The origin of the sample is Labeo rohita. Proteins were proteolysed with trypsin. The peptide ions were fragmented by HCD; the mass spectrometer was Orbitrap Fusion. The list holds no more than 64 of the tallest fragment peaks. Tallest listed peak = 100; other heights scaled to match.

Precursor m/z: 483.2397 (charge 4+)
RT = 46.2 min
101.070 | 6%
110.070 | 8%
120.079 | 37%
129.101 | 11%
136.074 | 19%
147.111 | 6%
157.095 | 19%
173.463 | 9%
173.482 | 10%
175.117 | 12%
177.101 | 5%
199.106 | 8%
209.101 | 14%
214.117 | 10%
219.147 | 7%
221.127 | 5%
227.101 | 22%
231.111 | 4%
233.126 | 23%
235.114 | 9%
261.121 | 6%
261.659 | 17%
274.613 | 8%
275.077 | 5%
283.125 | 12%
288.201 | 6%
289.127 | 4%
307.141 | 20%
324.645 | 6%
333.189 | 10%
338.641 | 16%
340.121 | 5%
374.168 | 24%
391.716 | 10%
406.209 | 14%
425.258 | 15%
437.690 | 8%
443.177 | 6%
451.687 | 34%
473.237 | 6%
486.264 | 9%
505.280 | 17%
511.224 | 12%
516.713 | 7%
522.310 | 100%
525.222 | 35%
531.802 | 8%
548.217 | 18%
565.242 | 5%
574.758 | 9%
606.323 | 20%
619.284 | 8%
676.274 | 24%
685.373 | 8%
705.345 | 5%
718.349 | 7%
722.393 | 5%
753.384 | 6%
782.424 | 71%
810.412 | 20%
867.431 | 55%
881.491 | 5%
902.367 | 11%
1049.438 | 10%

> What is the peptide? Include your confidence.
  AHSHDQPEFVPYPHLR 0.99

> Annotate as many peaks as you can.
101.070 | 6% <imm(Q)>
110.070 | 8% <imm(H)>
120.079 | 37% <imm(F)>
129.101 | 11% <n/a>
136.074 | 19% <imm(Y)>
147.111 | 6% <n/a>
157.095 | 19% <n/a>
173.463 | 9% <n/a>
173.482 | 10% <n/a>
175.117 | 12% <y1>
177.101 | 5% <n/a>
199.106 | 8% <int(PE-CO)>
209.101 | 14% <b2>
214.117 | 10% <n/a>
219.147 | 7% <n/a>
221.127 | 5% <n/a>
227.101 | 22% <int(PE)>
231.111 | 4% <n/a>
233.126 | 23% <int(PY-CO)>
235.114 | 9% <n/a>
261.121 | 6% <int(PY)>
261.659 | 17% <y4++>
274.613 | 8% <b5++>
275.077 | 5% <n/a>
283.125 | 12% <n/a>
288.201 | 6% <y2>
289.127 | 4% <n/a>
307.141 | 20% <n/a>
324.645 | 6% <n/a>
333.189 | 10% <n/a>
338.641 | 16% <b6++>
340.121 | 5% <int(SHD)>
374.168 | 24% <int(PEF)>
391.716 | 10% <y6++>
406.209 | 14% <n/a>
425.258 | 15% <y3>
437.690 | 8% <n/a>
443.177 | 6% <b8-NH3++>
451.687 | 34% <b8++>
473.237 | 6% <int(PEFV)>
486.264 | 9% <n/a>
505.280 | 17% <y4-NH3>
511.224 | 12% <n/a>
516.713 | 7% <b9-NH3++>
522.310 | 100% <y4>
525.222 | 35% <b9++>
531.802 | 8% <n/a>
548.217 | 18% <b5>
565.242 | 5% <n/a>
574.758 | 9% <b10++>
606.323 | 20% <n/a>
619.284 | 8% <n/a>
676.274 | 24% <b6>
685.373 | 8% <y5>
705.345 | 5% <n/a>
718.349 | 7% <n/a>
722.393 | 5% <n/a>
753.384 | 6% <n/a>
782.424 | 71% <y6>
810.412 | 20% <n/a>
867.431 | 55% <n/a>
881.491 | 5% <y7>
902.367 | 11% <b8>
1049.438 | 10% <b9>